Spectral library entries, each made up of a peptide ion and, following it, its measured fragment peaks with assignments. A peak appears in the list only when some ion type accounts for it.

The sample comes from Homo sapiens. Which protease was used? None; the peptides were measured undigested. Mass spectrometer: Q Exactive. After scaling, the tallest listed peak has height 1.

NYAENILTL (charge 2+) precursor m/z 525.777
86.097 1.00 Imm-L/I, 136.075 0.29 Imm-Y, 74.060 0.24 Imm-T, 233.149 0.20 y2+, 132.101 0.18 y1+, 250.117 0.13 a2+, 84.045 0.10 Imm-E-H2O, 215.138 0.09 y2-H2O+
278.112 0.08 b2+, 315.128 0.06 internal AEN, 102.055 0.06 Imm-E, 349.149 0.05 b3+, 705.314 0.04 b6+, 592.228 0.03 b5+, 478.190 0.02 b4+
Est. probability: 98%